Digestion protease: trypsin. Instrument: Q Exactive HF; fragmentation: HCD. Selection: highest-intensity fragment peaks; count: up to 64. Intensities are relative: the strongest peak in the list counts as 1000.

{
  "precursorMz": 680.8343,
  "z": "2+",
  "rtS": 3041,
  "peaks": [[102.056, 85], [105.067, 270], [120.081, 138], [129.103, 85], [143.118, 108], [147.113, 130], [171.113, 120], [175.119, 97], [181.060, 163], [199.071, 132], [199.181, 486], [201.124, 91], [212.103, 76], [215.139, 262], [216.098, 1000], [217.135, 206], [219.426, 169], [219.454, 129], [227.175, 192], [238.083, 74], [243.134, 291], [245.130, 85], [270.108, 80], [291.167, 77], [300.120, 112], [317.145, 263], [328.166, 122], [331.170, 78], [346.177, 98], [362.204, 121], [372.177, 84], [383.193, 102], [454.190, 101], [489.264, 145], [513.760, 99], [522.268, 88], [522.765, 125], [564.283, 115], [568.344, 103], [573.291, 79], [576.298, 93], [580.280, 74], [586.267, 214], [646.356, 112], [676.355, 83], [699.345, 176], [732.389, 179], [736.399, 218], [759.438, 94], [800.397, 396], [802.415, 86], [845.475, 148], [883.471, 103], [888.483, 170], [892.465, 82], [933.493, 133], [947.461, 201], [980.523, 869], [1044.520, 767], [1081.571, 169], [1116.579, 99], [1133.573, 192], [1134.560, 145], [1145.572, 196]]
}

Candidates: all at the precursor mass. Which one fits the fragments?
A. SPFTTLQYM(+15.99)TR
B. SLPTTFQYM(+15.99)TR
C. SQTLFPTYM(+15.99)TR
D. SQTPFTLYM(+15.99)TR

It is D, SQTPFTLYM(+15.99)TR. Matched b and y ions per candidate: 2 for A, 3 for B, 8 for C and 11 for D.

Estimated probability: 99%
Peak labels: 120.081 imm. F | 175.119 y1 | 199.071 b2-NH3 | 216.098 b2 | 300.120 b3-NH3 | 317.145 b3 | 328.166 TPF-H2O internal | 346.177 TPF internal | 513.760 y8-H2O^2 | 522.268 y4-CH4SO | 522.765 y8^2 | 564.283 y9-H2O^2 | 573.291 y9^2 | 586.267 y4 | 699.345 y5 | 736.399 y6-CH4SO | 800.397 y6 | 883.471 y7-CH4SO | 947.461 y7 | 980.523 y8-CH4SO | 1044.520 y8 | 1081.571 y9-CH4SO | 1145.572 y9
Likely interfering peptide: EASLILGVSPSASK (2+, m/z 679.88): 147.113 y1 | 489.264 y5 | 576.298 y6 | 732.389 y8 | 845.475 y9